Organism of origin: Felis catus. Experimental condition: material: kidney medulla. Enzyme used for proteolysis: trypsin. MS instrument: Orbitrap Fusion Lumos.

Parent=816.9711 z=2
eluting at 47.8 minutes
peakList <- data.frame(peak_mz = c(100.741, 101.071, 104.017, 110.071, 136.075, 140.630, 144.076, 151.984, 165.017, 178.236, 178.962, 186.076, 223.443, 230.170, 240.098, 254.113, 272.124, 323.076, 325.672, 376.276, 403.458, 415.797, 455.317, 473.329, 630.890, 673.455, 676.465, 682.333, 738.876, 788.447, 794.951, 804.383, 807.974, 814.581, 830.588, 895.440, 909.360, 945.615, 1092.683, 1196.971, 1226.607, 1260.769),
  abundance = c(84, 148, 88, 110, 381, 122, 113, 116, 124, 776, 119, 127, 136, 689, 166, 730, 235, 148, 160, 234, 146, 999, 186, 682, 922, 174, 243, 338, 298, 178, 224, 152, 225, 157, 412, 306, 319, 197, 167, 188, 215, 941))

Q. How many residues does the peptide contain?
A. 10 amino acid residues.

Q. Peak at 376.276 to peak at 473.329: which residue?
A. The gap amounts to 97.053; the matching residue is proline (P) at residue mass 97.053.

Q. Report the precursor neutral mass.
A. 1631.928 Da, the result of (m/z minus 1.00728) times 2.

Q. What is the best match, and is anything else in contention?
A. [Acetyl]-TQTPAFDK[TMT6plex]PK[TMT6plex] (prob. 99%)

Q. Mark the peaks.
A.
Imm-Q	101.071
cleaved tag	230.170
b2-H2O	254.113
b2	272.124
y1	376.276
y2-H2O	455.317
y2	473.329
y7²⁺	630.890
int. PAFDK[TMT6plex]	788.447
precursor-H2O²⁺	807.974
y3	830.588
y4	945.615
y5	1092.683
y7	1260.769